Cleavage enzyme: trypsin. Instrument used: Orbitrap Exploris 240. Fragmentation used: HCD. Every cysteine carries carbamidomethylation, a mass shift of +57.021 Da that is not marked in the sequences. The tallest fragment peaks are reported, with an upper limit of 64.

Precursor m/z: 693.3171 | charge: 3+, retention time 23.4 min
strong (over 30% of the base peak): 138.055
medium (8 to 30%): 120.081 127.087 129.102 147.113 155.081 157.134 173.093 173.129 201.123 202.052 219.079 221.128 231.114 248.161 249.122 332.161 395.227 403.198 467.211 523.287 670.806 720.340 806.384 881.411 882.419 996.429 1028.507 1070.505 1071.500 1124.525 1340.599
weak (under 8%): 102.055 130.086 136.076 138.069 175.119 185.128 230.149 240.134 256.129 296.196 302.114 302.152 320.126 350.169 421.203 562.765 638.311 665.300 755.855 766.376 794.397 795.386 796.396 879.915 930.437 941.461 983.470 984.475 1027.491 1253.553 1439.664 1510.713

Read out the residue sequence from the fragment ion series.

The neutral mass calculated from the precursor m/z 693.3171 and charge 3+ is 2076.929 Da.

The y ions, taken from the C-terminus, build up from water plus a proton (19.018):
y1 147.113: +128.095 = K
y2 248.161: +101.048 = T
y3 395.227: +147.066 = F
y(n) 523.287: +128.060 = a gap, perhaps Q, or A + G
y(n) 638.311: +115.024 = D
y(n) 766.376: +128.065 = Q
y(n) 881.411: +115.035 = D
y(n) 996.429: +115.018 = D
y(n) 1124.525: +128.096 = K
y(n) 1253.553: +129.028 = E
y(n) 1340.599: +87.046 = S
y(n) 1439.664: +99.065 = V
y(n) 1510.713: +71.049 = A
From: last y ion; to: whole peptide (MH+); difference: 567.22 = residues not identified by this step

b series | from N-terminus | start H+ (1.007):
b2 219.079: +218.072 = a gap, perhaps A + M(+15.99), or M + S
b3 320.126: +101.047 = T

Given the precursor mass, the b ion at 320.126 and the y ion at 1510.713 break bonds that are 248.11 apart: a gap, perhaps F + T

Putting the steps together: [218.072 Da]T[248.11 Da]AVSEKDDQD[128.060 Da]FTK. This is not a full sequence.

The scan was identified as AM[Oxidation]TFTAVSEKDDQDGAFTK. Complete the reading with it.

- AM[Oxidation]: calculated 218.073, observed 218.072
- FT: calculated 248.116, observed 248.11
- GA: calculated 128.059, observed 128.060
Peptide mass: 2076.931 Da (calculated).

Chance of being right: 0.99
Labelled peaks: imm E (102.055) | imm F (120.081) | y1-H2O+ (129.102) | y1-NH3+ (130.086) | y1+ (147.113) | b2-CH4SO+ (155.081) | b2+ (219.079) | y2-H2O+ (230.149) | y2+ (248.161) | b3-CH4SO+ (256.129) | b3-H2O+ (302.114) | b3+ (320.126) | int. TFT-H2O (332.161) | int. TFT (350.169) | y3+ (395.227) | b4-CH4SO+ (403.198) | y5+ (523.287) | y10++ (562.765) | y6+ (638.311) | y12++ (670.806) | y13++ (720.340) | y14++ (755.855) | y7+ (766.376) | y15++ (806.384) | y16++ (879.915) | y8+ (881.411) | y8+ isotope (882.419) | y17++ (930.437) | y9+ (996.429) | y10+ (1124.525) | y11+ (1253.553) | y12+ (1340.599) | y13+ (1439.664) | y14+ (1510.713)